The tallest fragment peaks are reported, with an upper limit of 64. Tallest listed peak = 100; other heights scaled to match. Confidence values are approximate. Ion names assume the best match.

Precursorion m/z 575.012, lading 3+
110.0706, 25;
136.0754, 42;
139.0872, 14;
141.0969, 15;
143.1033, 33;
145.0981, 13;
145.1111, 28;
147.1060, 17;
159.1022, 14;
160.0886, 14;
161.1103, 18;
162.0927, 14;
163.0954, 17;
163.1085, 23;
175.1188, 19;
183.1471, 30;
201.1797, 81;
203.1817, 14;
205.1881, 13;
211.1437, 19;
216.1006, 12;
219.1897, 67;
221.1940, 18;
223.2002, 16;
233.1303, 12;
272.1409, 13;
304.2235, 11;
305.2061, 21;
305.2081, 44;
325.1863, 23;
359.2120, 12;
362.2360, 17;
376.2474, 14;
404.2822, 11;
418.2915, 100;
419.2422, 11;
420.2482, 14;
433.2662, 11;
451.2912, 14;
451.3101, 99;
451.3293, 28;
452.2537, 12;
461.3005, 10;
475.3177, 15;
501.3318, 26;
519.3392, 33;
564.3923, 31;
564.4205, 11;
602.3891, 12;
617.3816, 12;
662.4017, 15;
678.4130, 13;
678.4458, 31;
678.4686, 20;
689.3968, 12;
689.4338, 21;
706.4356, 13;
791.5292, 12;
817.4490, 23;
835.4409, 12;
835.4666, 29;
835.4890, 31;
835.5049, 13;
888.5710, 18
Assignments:
305.2081 → intact tag
325.1863 → int. PLN
418.2915 → b(1)
451.3101 → y(1)
501.3318 → b(2)-H2O
519.3392 → b(2)
564.3923 → y(2)
602.3891 → b(3)-H2O
678.4458 → y(3)
689.3968 → b(4)-H2O
791.5292 → y(4)
817.4490 → b(5)-H2O
835.4890 → b(5)
888.5710 → y(5)
Best candidate: (itraq8)-ITTSQPLNIK(itraq8)
Certainty: 99%
Lower-ranked matches: none found
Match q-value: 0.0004
Neutral mass: 1722.014 Da
Residues the ladder does not order: T3-Q5

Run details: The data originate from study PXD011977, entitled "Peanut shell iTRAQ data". Material from Arachis hypogaea was analysed. Protein digestion was performed with trypsin. Instrument | TripleTOF 5600.